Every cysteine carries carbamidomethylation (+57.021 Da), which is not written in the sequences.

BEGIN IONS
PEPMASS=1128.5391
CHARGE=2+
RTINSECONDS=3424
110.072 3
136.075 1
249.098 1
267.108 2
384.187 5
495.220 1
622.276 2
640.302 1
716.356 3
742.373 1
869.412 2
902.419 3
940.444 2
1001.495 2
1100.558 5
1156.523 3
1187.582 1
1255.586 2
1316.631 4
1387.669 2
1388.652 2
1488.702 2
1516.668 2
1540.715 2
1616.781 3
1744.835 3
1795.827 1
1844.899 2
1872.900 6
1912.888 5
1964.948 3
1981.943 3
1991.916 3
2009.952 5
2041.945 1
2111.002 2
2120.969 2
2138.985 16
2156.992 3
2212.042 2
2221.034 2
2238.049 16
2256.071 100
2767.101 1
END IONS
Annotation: H immonium = 110.072, y3 = 384.187, y4-NH3 = 495.220, y5 = 640.302, b6 = 716.356, y7 = 869.412, b8 = 902.419, y8 = 940.444, b9 = 1001.495, b10 = 1100.558, y10 = 1156.523, b11 = 1187.582, y11 = 1255.586, b12 = 1316.631, b13 = 1387.669, b14 = 1488.702, y14 = 1540.715, b15 = 1616.781, b16 = 1744.835, a17 = 1844.899, b17 = 1872.900, y17 = 1912.888, a18 = 1981.943, b18-H2O = 1991.916, b18 = 2009.952, y18 = 2041.945, a19 = 2111.002, b19-H2O = 2120.969, b19 = 2138.985, parent = 2256.071
Likeliest peptide: TIETRDGEVVSEATQQQHEV (99%)
Modified residues: none
Molecular formula: C92H150N28O38
Precursor mass error: -1.3 ppm
Matched intensity: 83%
Measured neutral mass: 2255.064 Da
Residues whose order the peaks leave open: T1-I2, T4-D6, G7-E8

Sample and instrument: Sample source (organism): Mus musculus. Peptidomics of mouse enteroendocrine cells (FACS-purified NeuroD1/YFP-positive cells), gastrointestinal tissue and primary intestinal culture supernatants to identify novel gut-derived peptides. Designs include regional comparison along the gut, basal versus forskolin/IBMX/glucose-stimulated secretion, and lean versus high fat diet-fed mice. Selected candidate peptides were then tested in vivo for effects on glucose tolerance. Which protease was used? None; the peptides were measured undigested. Spectra were acquired on Q Exactive.